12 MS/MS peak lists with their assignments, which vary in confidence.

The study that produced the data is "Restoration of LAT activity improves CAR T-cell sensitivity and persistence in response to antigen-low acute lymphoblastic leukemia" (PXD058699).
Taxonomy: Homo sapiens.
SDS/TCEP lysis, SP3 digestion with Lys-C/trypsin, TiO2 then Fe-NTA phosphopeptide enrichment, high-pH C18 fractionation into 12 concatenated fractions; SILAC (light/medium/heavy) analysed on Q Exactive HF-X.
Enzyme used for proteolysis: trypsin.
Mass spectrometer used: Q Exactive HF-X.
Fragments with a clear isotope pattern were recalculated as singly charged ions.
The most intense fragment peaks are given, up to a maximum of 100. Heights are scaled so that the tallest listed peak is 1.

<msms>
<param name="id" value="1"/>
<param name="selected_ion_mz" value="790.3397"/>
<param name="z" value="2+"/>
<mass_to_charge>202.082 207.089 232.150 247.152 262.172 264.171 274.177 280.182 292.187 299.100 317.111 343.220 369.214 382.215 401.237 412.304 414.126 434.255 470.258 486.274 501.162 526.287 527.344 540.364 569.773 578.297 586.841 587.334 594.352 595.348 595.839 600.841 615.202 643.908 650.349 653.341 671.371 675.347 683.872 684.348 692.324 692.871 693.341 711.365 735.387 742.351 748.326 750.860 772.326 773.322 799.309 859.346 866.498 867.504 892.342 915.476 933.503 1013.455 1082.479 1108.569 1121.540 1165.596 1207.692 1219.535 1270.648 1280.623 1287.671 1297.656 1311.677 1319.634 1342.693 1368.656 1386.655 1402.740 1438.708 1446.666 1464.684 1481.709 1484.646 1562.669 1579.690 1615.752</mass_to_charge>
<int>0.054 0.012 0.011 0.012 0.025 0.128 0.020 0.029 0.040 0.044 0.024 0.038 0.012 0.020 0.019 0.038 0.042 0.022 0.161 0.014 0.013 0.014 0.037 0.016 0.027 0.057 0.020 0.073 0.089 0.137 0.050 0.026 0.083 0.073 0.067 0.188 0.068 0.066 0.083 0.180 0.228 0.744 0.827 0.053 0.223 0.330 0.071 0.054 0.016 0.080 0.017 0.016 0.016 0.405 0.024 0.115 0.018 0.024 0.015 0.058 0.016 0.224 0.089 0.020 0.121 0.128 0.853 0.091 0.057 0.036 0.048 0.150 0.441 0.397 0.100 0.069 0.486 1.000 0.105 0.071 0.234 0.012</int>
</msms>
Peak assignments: {"y_2+": 280.182, "y_3+": 412.304, "y_4+": 540.364, "y_7+": 867.504, "y_7++": 434.255, "b_2+": 202.082, "b_3+": 317.111, "y_2-H2O+": 262.172, "y_9-H3PO4++": 526.287, "y_10-H3PO4+": 1108.569, "y_11-H3PO4+": 1165.596, "y_12-H3PO4+": 1280.623, "b_3-H2O+": 299.100, "b_5-NH3+": 414.126, "b_7-H3PO4+": 615.202, "parent+": 1579.690}
Peptide matches:
1. NSDGGS(ph)DPETQK(+4)EK(+4) - 90%
Precursor mass error: -0.1 ppm; Observed mass: 1578.665 Da; Residues whose order the peaks leave open: N1-S2, G4-D7, P8-T10, E13-K14

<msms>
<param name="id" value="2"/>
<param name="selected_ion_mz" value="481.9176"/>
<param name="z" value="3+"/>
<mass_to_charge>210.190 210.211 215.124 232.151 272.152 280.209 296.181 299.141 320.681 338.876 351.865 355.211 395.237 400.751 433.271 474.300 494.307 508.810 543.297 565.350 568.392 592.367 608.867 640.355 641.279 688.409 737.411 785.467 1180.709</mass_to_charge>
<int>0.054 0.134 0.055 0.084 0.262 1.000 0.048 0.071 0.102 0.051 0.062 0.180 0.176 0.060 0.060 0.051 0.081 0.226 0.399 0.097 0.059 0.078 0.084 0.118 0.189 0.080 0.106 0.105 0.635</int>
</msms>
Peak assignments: {"y_2+": 280.209, "y_3+": 395.237, "y_4+": 494.307, "y_5++": 296.181, "y_6+": 688.409, "y_7+": 785.467, "y_8++": 474.300, "y_9-H3PO4++": 508.810, "y_10-H3PO4++": 565.350, "y_11-H3PO4++": 608.867, "b_5-H2O+": 641.279}
Peptide matches:
1. ESIS(ph)R(+6)PPPVDVR(+6) - 98%
Precursor mass error: -0.8 ppm; Observed mass: 1442.731 Da; Residues whose order the peaks leave open: E1-S4, V11-R12

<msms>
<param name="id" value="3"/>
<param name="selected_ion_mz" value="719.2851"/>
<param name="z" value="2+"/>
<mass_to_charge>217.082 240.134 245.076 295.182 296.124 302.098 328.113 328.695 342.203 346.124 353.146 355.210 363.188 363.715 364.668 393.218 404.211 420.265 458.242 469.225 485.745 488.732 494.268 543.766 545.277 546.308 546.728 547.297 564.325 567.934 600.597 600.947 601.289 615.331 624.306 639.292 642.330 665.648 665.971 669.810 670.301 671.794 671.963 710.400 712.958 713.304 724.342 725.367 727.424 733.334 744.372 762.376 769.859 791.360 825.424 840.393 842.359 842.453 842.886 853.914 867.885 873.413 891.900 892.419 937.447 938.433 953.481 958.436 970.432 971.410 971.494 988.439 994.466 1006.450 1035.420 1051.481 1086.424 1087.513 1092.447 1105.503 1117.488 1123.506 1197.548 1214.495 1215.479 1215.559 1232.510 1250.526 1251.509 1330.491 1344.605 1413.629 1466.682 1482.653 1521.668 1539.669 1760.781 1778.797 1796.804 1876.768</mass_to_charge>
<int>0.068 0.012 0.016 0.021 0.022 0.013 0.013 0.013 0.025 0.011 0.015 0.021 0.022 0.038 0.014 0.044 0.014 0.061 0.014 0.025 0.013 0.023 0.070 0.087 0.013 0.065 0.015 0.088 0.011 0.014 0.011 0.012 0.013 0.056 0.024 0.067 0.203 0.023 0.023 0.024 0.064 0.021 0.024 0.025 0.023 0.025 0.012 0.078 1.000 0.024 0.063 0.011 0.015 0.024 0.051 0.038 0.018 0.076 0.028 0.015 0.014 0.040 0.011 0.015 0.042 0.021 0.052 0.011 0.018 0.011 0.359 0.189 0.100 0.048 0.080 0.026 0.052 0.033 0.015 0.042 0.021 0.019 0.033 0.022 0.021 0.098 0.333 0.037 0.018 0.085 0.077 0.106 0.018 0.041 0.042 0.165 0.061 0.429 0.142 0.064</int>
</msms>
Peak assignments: {"y_2+": 295.182, "y_3+": 458.242, "y_4+": 545.277, "y_5+": 642.330, "y_8+": 1035.420, "y_9+": 1092.447, "y_9++": 546.728, "b_2+": 217.082, "b_3+": 346.124, "y_6-H3PO4+": 725.367, "y_6-H3PO4++": 363.188, "y_7-H3PO4+": 840.393, "y_8-H3PO4+": 937.447, "y_8-H3PO4++": 469.225, "y_9-H3PO4+": 994.466, "y_10-H3PO4+": 1123.506, "b_3-H2O+": 328.113, "parent-H3PO4++": 670.301}
Peptide matches:
1. TDEGPDT(ph)PSYNR(+6) - 90%
Precursor mass error: +0.3 ppm; Observed mass: 1436.556 Da; Residues whose order the peaks leave open: T1-D2, P5-T7, N11-R12

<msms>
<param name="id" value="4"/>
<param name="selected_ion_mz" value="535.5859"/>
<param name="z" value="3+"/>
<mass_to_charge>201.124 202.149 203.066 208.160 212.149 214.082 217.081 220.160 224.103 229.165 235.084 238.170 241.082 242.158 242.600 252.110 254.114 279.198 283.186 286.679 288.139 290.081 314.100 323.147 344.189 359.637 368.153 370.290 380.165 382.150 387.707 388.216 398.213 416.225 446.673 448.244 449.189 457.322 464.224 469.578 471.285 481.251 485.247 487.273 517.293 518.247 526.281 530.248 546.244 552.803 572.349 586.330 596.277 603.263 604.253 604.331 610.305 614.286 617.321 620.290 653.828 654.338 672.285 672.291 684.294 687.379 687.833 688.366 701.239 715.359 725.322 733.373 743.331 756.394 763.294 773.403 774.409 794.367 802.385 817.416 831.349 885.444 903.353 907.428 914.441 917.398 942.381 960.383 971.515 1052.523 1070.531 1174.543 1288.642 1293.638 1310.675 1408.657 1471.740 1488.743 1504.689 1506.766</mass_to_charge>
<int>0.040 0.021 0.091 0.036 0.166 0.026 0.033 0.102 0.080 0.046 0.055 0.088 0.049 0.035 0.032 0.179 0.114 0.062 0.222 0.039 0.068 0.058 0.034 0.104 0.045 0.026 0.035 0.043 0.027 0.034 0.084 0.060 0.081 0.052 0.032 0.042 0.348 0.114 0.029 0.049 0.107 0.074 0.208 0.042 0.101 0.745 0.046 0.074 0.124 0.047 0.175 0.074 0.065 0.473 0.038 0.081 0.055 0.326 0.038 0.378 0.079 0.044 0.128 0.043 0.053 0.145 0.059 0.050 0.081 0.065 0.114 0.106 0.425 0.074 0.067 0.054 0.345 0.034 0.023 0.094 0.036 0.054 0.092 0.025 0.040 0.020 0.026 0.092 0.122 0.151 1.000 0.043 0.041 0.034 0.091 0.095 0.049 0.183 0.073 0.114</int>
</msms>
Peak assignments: {"y_2+": 238.170, "y_3+": 370.290, "y_4+": 457.322, "y_4++": 229.165, "y_5+": 572.349, "y_5++": 286.679, "y_6+": 687.379, "y_6++": 344.189, "y_7+": 774.409, "y_7++": 387.707, "b_7+": 831.349, "b_12++": 684.294, "y_2-H2O+": 220.160, "y_7-H2O+": 756.394, "y_8-H2O+": 885.444, "y_13-H3PO4++": 687.833, "b_2-H3PO4+": 202.149, "b_5-H3PO4+": 517.293, "b_7-H3PO4+": 733.373}
Peptide matches:
1. K(+4)S(ph)LSDSESDDSK(+4)SK(+4) - 50%
2. K(+4)SLS(ph)DSESDDSK(+4)SK(+4) - 35%
3. K(+4)SLSDS(ph)ESDDSK(+4)SK(+4) - 10%
These differ only in where the modification sits.
Observed mass: 1603.736 Da

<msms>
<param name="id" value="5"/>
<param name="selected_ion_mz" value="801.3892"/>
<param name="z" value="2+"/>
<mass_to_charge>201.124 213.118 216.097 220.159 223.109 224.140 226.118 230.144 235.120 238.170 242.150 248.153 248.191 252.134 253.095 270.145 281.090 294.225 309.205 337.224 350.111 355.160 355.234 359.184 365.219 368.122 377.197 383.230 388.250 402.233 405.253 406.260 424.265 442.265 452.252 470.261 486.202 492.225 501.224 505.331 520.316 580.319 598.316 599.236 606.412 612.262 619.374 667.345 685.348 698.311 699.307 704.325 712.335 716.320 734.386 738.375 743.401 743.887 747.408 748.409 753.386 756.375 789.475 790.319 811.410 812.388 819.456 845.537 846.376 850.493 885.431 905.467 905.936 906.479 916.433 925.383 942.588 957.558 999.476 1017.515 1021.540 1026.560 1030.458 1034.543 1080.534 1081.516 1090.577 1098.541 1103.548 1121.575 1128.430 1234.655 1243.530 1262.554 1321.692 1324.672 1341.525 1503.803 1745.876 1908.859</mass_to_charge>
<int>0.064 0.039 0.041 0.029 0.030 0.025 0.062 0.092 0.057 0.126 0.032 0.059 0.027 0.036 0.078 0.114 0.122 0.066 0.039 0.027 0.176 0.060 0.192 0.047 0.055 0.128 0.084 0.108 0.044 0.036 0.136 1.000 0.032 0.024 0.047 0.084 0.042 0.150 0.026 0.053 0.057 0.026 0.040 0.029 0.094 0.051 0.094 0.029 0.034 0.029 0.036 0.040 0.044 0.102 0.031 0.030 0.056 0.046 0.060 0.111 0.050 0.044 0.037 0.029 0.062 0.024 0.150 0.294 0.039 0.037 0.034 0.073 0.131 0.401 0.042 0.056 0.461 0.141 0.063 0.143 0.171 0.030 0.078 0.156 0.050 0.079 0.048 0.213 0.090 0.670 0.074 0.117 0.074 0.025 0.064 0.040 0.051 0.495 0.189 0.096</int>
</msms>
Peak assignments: {"y_2+": 238.170, "y_3+": 309.205, "y_4+": 406.260, "y_5+": 505.331, "y_6+": 619.374, "y_7+": 748.409, "y_8+": 819.456, "y_9+": 906.479, "y_10+": 1034.543, "y_11+": 1121.575, "y_12+": 1234.655, "y_13+": 1321.692, "b_2+": 281.090, "b_3+": 368.122, "y_2-H2O+": 220.159, "y_4-H2O+": 388.250, "y_10-NH3+": 1017.515, "b_3-H3PO4+": 270.145, "b_3-H2O+": 350.111, "b_4-H3PO4+": 383.230, "b_5-H3PO4+": 470.261, "b_6-H3PO4+": 598.316, "b_7-H3PO4+": 685.348, "b_9-H3PO4+": 885.431, "b_10-H3PO4+": 999.476, "b_11-H3PO4+": 1098.541, "a_2+": 253.095, "internal-IS": 201.124, "internal-SQ": 216.097}
Peptide matches:
1. S(ph)ISLSQSAENVPASK(+4) - 98%
Precursor mass error: -0.6 ppm; Observed mass: 1600.764 Da; Residues whose order the peaks leave open: S1-I2, S14-K15

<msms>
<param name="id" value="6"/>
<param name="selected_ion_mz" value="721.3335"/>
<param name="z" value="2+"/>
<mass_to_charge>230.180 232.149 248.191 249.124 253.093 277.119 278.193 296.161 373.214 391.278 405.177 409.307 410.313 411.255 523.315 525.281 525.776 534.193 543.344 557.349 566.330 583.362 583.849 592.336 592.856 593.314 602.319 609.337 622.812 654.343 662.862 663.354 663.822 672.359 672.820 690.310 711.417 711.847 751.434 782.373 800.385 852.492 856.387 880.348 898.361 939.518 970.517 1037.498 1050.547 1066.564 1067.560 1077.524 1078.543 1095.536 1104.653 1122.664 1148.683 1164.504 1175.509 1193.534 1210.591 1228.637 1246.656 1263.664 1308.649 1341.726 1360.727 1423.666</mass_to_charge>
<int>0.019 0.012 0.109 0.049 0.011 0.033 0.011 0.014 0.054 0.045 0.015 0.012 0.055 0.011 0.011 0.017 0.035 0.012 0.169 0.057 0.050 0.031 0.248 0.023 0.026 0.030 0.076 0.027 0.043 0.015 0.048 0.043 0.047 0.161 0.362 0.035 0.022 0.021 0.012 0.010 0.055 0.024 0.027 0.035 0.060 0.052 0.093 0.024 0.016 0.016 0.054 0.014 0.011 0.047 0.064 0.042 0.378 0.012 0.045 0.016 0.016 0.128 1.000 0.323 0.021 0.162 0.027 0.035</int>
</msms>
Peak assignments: {"y_3+": 410.313, "y_8+": 1037.498, "b_2+": 277.119, "b_3+": 405.177, "y_6-H3PO4+": 751.434, "y_7-H3PO4+": 852.492, "y_8-H3PO4+": 939.518, "y_9-H3PO4+": 1067.560, "b_10-H3PO4+": 1193.534, "a_2+": 249.124, "parent-H3PO4++": 672.359}
Peptide matches:
1. FEQSTEET(ph)PR(+6)K(+4) - 60%
2. FEQST(ph)EETPR(+6)K(+4) - 5%
These differ only in where the modification sits.
Observed mass: 1440.652 Da

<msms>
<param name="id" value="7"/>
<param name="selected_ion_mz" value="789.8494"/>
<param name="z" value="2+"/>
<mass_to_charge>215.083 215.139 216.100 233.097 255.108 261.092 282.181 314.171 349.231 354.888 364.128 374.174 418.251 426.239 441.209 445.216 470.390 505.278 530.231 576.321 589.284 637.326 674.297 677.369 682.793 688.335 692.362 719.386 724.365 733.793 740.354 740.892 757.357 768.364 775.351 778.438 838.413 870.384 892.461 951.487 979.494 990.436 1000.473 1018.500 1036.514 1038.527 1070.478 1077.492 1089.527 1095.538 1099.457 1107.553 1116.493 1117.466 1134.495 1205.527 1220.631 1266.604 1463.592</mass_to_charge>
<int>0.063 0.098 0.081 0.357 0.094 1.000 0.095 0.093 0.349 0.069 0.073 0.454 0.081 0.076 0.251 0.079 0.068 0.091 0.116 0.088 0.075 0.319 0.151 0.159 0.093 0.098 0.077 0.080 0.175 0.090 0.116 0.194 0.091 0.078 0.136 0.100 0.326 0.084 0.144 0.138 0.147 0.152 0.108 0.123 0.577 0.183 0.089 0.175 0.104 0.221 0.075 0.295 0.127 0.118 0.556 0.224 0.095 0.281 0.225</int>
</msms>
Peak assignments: {"y_3+": 349.231, "y_6+": 674.297, "y_7+": 775.351, "y_9+": 990.436, "y_11+": 1134.495, "y_12+": 1205.527, "b_2+": 261.092, "b_3+": 374.174, "b_4+": 445.216, "y_4-H3PO4+": 418.251, "y_5-H3PO4+": 505.278, "y_6-H3PO4+": 576.321, "y_7-H3PO4+": 677.369, "y_9-H3PO4+": 892.461, "y_10-H3PO4+": 979.494, "y_10-H2O++": 530.231, "y_11-H3PO4+": 1036.514, "y_11-H2O+": 1116.493, "y_11-NH3+": 1117.466, "y_12-H3PO4+": 1107.553, "y_13-H3PO4+": 1220.631, "a_2+": 233.097, "internal-NT": 216.100, "internal-ELA": 314.171}
Peptide matches:
1. MELAGSNTTASS(ph)PAR(+6) - 95%
Precursor mass error: -0.6 ppm; Observed mass: 1577.684 Da; Residues whose order the peaks leave open: M1-E2, G5-S6, N7-T8, A10-S12, P13-R15

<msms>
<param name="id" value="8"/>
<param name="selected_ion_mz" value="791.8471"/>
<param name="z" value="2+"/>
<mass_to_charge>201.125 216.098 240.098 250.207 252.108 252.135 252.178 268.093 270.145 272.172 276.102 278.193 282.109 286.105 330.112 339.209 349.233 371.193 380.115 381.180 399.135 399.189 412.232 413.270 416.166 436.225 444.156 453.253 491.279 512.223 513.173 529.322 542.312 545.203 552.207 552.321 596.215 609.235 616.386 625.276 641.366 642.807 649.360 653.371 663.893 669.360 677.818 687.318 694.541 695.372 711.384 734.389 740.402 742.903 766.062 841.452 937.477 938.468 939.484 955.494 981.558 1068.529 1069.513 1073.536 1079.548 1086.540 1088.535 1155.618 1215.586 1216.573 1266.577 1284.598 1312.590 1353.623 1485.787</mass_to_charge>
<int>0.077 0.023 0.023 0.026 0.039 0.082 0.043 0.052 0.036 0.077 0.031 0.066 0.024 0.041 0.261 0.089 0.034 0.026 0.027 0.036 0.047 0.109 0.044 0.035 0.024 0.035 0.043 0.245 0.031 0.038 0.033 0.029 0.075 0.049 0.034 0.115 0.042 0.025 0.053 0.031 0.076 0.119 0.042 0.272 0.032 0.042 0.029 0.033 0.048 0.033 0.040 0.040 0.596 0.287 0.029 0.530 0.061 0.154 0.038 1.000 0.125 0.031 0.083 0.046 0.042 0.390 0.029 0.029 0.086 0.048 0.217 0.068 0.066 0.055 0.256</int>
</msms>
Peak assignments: {"y_2+": 252.178, "y_3+": 339.209, "y_4+": 453.253, "y_5+": 552.321, "y_6+": 653.371, "y_7+": 740.402, "y_8+": 841.452, "y_9+": 955.494, "y_10+": 1086.540, "y_11+": 1215.586, "b_2+": 201.125, "y_4-NH3+": 436.225, "y_9-H2O+": 937.477, "y_9-NH3+": 938.468, "y_10-H2O+": 1068.529, "y_10-NH3+": 1069.513, "y_12-H3PO4+": 1284.598, "y_12-H3PO4++": 642.807, "b_3-H3PO4+": 270.145, "b_4-H3PO4+": 399.189, "internal-NT": 216.098}
Peptide matches:
1. LSS(ph)EMNTSTVNSAR(+6) - 98%
Precursor mass error: -0.3 ppm; Observed mass: 1581.680 Da; Residues whose order the peaks leave open: L1-S2, A13-R14

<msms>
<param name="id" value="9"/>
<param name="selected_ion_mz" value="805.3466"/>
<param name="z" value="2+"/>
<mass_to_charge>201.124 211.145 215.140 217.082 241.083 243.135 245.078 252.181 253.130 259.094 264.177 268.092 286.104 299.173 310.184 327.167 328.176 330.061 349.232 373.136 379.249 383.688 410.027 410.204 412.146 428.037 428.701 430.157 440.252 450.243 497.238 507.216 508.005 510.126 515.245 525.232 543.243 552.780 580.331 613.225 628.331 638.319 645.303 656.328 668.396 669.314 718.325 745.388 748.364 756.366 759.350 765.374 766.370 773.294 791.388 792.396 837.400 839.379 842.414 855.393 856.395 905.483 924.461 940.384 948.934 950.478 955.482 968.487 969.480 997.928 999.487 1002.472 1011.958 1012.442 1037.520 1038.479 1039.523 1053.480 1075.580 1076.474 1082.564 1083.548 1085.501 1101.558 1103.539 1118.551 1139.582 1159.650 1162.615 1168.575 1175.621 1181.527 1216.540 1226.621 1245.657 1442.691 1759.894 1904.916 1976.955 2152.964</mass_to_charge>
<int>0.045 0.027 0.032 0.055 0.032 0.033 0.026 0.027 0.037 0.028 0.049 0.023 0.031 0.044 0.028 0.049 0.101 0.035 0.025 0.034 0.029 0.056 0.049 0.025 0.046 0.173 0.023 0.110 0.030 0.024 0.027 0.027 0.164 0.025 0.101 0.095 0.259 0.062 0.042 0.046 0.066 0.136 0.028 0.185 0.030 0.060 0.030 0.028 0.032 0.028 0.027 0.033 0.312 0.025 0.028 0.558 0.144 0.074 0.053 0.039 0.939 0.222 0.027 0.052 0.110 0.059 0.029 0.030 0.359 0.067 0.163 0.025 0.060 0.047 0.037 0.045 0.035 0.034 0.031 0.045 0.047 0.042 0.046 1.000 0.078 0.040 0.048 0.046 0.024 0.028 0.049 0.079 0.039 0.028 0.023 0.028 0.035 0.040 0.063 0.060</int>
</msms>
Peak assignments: {"y_2+": 328.176, "y_5+": 645.303, "y_6+": 759.350, "y_7+": 856.395, "y_7++": 428.701, "y_8+": 969.480, "y_9+": 1082.564, "y_10+": 1139.582, "y_11+": 1226.621, "b_2+": 217.082, "y_2-CH4SO+": 264.177, "y_7-CH4SO+": 792.396, "y_7-NH3+": 839.379, "y_8-CH4SO+": 905.483, "y_11-CH4SO+": 1162.615, "b_3-H3PO4+": 286.104, "b_4-H3PO4+": 373.136, "b_5-H3PO4+": 430.157, "b_5-H2O+": 510.126, "b_6-H3PO4+": 543.243, "b_7-H3PO4+": 656.328, "parent-H3PO4++": 756.366}
Peptide matches:
1. SES(ph)SGILPNTTDM(ox)R(+6) - 50%
2. S(ph)ESSGILPNTTDM(ox)R(+6) - 45%
These differ only in where the modification sits.
Observed mass: 1608.679 Da

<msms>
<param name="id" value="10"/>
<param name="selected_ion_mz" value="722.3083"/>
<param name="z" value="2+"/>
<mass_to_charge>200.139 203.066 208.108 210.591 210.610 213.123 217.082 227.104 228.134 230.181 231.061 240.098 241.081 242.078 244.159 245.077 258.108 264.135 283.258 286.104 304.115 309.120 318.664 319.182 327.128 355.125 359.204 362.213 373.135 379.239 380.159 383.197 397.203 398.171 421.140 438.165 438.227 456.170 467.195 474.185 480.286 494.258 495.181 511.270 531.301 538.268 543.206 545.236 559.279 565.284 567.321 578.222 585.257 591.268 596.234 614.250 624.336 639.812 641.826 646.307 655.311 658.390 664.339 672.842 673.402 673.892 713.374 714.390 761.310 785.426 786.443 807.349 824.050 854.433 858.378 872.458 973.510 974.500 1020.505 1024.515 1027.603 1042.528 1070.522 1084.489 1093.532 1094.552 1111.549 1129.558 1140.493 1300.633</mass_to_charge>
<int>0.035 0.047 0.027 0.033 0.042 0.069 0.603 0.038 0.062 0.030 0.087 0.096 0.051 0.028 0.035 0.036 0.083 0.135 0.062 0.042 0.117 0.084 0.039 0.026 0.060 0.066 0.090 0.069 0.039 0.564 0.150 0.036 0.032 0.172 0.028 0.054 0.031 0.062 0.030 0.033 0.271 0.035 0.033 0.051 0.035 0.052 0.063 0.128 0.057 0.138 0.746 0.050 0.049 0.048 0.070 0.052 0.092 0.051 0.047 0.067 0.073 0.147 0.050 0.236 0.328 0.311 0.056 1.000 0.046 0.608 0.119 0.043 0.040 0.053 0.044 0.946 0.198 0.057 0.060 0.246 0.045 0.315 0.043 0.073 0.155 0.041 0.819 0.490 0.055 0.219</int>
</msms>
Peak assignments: {"y_3+": 379.239, "y_4+": 480.286, "y_5+": 567.321, "y_6+": 714.390, "y_7+": 785.426, "y_8+": 872.458, "y_9+": 973.510, "b_2+": 217.082, "b_3+": 304.115, "y_3-NH3+": 362.213, "y_10-H3PO4+": 1042.528, "y_11-H3PO4+": 1129.558, "y_11-H3PO4++": 565.284, "b_3-H2O+": 286.104, "b_4-H3PO4+": 373.135, "b_5-H3PO4+": 474.185}
Peptide matches:
1. SESS(ph)TSAFSTPTR(+6) - 98%
Precursor mass error: -0.1 ppm; Observed mass: 1442.602 Da; Residues whose order the peaks leave open: S1-E2, P11-R13

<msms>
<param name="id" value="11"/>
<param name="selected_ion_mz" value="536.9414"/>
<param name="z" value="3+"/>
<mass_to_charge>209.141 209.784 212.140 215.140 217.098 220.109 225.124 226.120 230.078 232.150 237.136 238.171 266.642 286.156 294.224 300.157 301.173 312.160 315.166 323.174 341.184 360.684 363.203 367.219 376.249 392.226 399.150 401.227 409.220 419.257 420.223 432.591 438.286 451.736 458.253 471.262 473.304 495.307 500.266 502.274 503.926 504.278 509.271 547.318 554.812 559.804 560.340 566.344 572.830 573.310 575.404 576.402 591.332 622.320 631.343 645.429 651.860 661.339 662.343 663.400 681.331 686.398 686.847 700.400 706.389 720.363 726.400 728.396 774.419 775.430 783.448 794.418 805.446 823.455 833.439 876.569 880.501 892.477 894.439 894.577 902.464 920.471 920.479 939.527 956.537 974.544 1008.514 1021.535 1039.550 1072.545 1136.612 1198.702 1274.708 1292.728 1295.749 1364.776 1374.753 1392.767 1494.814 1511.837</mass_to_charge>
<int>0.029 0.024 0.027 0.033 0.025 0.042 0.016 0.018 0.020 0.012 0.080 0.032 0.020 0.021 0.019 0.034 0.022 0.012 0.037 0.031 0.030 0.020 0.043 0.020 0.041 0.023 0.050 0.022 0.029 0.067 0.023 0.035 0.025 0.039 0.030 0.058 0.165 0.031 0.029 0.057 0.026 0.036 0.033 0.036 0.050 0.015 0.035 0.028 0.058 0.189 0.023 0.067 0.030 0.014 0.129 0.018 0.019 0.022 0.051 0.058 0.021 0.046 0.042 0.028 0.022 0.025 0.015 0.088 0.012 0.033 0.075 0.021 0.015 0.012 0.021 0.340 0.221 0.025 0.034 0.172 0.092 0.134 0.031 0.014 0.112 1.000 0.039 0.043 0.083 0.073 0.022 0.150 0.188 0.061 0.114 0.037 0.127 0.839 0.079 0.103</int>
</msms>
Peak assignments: {"y_3+": 401.227, "y_4+": 502.274, "y_5+": 573.310, "y_6+": 686.398, "y_7+": 783.448, "y_7++": 392.226, "y_8+": 880.501, "y_11++": 686.847, "b_2+": 237.136, "y_11-H3PO4+": 1274.708, "y_12-H3PO4++": 706.389, "b_5-H3PO4+": 631.343, "b_6-H3PO4+": 728.396, "a_2+": 209.141}
Peptide matches:
1. VHYR(+6)S(ph)PPLATGYR(+6) - 95%
Precursor mass error: +0.7 ppm; Observed mass: 1607.802 Da; Residues whose order the peaks leave open: V1-H2, Y3-S5, G11-R13

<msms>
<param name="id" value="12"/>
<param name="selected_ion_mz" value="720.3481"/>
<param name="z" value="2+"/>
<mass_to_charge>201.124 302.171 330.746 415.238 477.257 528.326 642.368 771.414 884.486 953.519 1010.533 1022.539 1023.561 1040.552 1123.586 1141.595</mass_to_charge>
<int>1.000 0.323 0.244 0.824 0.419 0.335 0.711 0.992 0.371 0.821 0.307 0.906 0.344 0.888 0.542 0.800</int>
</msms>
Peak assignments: {"y_3+": 415.238, "y_4+": 528.326, "y_5+": 642.368, "y_6+": 771.414, "y_7+": 884.486, "b_2+": 201.124, "b_3+": 302.171, "y_8-H3PO4+": 953.519, "y_8-H3PO4++": 477.257, "y_9-H3PO4+": 1040.552, "y_10-H3PO4+": 1141.595}
Peptide matches:
1. SLTSS(ph)LENIFSR(+6) - 95%
Precursor mass error: +1.1 ppm; Observed mass: 1438.682 Da; Residues whose order the peaks leave open: S1-L2, S4-S5, F10-R12